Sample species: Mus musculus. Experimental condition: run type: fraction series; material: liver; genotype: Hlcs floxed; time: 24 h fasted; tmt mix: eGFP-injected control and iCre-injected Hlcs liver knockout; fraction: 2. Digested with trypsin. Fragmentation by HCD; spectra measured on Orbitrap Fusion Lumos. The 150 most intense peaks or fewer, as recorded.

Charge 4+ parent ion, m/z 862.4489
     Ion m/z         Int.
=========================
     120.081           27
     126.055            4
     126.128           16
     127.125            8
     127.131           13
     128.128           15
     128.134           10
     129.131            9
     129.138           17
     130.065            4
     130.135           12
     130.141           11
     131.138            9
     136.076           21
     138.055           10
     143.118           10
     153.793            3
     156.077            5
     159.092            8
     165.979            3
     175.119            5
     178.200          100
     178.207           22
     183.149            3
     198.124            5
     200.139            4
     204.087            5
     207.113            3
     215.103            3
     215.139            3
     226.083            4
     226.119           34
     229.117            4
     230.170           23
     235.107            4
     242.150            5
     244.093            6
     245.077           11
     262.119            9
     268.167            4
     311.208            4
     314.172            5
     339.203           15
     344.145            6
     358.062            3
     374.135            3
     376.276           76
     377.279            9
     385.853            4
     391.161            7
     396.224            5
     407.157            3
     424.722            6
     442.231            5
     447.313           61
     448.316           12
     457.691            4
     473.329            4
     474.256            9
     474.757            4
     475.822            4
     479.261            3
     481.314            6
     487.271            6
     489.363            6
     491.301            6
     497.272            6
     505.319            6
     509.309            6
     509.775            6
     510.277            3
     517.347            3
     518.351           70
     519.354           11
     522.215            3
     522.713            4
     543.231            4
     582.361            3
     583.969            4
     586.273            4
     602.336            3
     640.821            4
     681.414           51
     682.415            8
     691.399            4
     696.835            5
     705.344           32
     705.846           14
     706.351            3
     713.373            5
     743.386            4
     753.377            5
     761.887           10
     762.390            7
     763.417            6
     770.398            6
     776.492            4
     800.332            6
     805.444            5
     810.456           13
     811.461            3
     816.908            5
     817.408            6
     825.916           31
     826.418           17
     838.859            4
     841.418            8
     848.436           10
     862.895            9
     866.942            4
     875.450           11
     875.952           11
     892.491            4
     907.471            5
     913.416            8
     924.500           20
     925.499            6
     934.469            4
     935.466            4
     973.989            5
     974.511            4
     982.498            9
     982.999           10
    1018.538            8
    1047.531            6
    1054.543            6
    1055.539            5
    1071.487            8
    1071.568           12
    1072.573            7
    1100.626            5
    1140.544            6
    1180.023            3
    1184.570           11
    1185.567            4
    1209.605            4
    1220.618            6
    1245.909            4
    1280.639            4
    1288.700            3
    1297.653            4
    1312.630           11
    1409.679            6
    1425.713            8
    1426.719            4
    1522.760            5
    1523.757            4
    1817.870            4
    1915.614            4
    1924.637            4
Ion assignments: y1 376.28; y3 518.35; y2 447.31; y4 681.41; immonium F 120.08; whole tag 230.17; immonium Y 136.08; y6 924.50; reporter ion 129.14; reporter ion 126.13; reporter ion 128.13; LPQ internal 339.20; y5 810.46; reporter ion 127.13; reporter ion 130.14; y2+i 448.32; y7 1071.57; reporter ion 130.14; y3+i 519.35; reporter ion 128.13; a2 143.12; y1+i 377.28; reporter ion 131.14; reporter ion 129.13; reporter ion 127.13; y4+i 682.42; y7+i 1072.57; FNE internal 391.16; b5-H2O 491.30; y6+i 925.50; VDE internal 344.15; y7-NH3 1054.54; b5 509.31; a5 481.31; PQLGT internal 497.27; y7-NH3+i 1055.54; y6-NH3 907.47; b4 396.22; AEI internal 314.17; AEIQ internal 442.23; LGA internal 242.15; b3 268.17; NEY internal 407.16; y5+i 811.46
Peptide: GLPQLGTLGAGNHYAEIQVVDEIFNEYAAK(tmt)
Chance of being right: 90%
Competing matches: nothing close
Chemical formula: C153[13C]4H241N38[15N]O48
Calculated monoisotopic mass: 3445.7721 Da
Precursor error: -1.6 ppm
Cleavages seen: 10 of 29
Organism: Mus musculus
Precursor neutral mass: 3445.766 Da
Order not fixed by the main ion series: G1-P3, G6-I23